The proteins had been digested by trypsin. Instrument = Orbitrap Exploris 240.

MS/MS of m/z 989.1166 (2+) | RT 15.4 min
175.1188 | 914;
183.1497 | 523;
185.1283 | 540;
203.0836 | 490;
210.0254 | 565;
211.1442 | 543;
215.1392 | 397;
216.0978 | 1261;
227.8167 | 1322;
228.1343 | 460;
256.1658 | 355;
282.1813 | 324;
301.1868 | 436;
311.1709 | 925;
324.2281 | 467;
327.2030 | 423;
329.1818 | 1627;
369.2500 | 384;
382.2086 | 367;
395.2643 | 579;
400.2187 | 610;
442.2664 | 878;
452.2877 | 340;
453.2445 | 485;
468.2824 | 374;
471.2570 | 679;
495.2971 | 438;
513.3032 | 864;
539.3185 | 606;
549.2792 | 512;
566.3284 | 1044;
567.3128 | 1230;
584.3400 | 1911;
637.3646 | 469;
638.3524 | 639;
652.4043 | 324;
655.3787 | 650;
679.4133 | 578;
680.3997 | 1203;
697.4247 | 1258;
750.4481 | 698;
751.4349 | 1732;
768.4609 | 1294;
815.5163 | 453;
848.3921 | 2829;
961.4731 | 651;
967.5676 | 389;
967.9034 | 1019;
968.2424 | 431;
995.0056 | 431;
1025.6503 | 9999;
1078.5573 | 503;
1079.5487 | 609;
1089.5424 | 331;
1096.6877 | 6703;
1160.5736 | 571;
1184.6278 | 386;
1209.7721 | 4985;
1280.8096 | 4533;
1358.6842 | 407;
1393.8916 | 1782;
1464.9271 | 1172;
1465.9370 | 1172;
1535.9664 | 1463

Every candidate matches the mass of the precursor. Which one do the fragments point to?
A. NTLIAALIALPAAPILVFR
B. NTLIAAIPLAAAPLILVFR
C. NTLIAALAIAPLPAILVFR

C

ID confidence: 99%
Marked peaks: y1 175.1188 | int. PL-CO 183.1497 | int. IA 185.1283 | int. PL 211.1442 | int. TL 215.1392 | b2 216.0978 | int. IAA 256.1658 | int. IAP 282.1813 | a3 301.1868 | b3-H2O 311.1709 | int. AALA 327.2030 | b3 329.1818 | int. LIAA 369.2500 | int. IAPL 395.2643 | b4 442.2664 | b5-H2O 495.2971 | b5 513.3032 | b6-H2O 566.3284 | b6-NH3 567.3128 | b6 584.3400 | b7-H2O 679.4133 | b7-NH3 680.3997 | b7 697.4247 | b8-H2O 750.4481 | b8-NH3 751.4349 | b8 768.4609 | y7 815.5163 | y9 1025.6503 | y10 1096.6877 | y11 1209.7721 | y12 1280.8096 | y13 1393.8916 | y14 1464.9271 | y14 isotope 1465.9370 | y15 1535.9664